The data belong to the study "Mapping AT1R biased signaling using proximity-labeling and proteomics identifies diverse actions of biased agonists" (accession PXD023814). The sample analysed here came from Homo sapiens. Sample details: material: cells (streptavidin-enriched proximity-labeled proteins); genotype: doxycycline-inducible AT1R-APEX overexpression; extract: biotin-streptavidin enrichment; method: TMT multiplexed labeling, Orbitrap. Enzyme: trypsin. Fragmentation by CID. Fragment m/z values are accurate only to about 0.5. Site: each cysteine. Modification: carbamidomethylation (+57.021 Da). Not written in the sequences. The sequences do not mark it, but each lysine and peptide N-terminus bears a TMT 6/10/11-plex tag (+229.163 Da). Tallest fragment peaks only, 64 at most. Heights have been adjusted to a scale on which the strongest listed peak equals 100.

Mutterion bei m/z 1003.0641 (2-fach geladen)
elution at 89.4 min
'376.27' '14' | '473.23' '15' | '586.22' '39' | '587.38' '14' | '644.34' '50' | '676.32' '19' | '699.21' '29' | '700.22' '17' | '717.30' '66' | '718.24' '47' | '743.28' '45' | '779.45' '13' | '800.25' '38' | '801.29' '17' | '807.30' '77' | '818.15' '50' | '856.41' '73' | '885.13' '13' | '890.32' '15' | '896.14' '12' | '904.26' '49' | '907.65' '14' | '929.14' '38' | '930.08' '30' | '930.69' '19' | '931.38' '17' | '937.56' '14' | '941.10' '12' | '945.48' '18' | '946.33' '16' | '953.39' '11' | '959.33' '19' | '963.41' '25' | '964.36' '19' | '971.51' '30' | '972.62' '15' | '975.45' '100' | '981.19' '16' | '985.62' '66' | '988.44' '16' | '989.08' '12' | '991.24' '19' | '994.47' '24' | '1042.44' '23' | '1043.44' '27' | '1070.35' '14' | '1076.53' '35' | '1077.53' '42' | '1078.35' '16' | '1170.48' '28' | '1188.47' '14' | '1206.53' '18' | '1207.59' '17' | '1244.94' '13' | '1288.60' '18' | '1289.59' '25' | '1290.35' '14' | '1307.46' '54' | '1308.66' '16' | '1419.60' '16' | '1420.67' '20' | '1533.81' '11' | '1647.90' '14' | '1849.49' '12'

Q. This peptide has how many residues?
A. 15 residues.

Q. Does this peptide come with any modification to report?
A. No modifications to list.

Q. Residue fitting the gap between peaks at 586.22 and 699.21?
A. Measured gap 112.99 versus residue mass 113.08: a match to leucine or isoleucine (L/I).

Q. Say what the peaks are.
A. 717.30 = y(6), 1042.44 = y(9) +LPD, 1419.60 = y(12) +LTY, 473.23 = b(2) +EN, 586.22 = b(3) +L, 699.21 = b(4) +L, 800.25 = b(5) +T, 963.41 = b(6) +Y, 1076.53 = b(7) +L, 1288.60 = b(9) +PD, 1188.47 = y(10)-NH3, 1289.59 = y(11)-NH3, 945.48 = b(6)-H2O, 587.38 = b(3) isotope, 700.22 = b(4) isotope, 801.29 = b(5) isotope, 964.36 = b(6) isotope

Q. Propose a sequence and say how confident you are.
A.
- ENLLTYLPDSLTQLR 99%

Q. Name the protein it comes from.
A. Leucine-rich repeat-containing protein 1 (LRRC1, Q9BTT6), residues 160 to 174.

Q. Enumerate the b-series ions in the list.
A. b2, b3, b4, b5, b6, b7 and b9.

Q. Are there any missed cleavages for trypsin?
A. Zero missed sites.